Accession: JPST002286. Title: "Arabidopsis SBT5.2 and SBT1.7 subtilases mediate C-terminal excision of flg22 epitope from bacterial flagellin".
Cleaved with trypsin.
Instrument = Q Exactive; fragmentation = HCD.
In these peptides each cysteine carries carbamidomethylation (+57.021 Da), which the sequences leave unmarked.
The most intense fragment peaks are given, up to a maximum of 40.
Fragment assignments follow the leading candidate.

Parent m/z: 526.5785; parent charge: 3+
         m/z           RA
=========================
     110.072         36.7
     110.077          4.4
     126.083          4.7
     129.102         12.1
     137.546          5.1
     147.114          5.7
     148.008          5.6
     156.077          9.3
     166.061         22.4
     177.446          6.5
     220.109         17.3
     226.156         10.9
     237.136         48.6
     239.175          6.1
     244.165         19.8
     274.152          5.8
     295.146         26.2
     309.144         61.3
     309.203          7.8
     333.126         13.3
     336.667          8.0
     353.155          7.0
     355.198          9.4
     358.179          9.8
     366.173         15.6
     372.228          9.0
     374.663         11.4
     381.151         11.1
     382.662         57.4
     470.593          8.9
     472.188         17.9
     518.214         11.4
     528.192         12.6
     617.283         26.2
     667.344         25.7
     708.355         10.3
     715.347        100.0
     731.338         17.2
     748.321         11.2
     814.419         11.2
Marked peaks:
110.07,immonium H
129.10,y1-H2O
147.11,y1
226.16,y2-H2O
237.14,b2
244.17,y2
309.14,b6++
355.20,y3-NH3
358.18,y6++
372.23,y3
381.15,internal-HDAG
382.66,b7++
472.19,internal-PMDQ
617.28,b6
715.35,y6
814.42,y7
Top candidate: VHDAGHM(ox)VPMDQPK - fairly high
Modified residues: oxidation on M7
Formula: C66H104N20O21S2
Theoretical neutral mass: 1576.7126 Da
Precursor mass error: +0.7 ppm
Share of listed intensity explained: 62%
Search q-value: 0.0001
Observed mass: 1576.714 Da
Residues the ladder does not order: V1-H2, D3-H6, P9-D11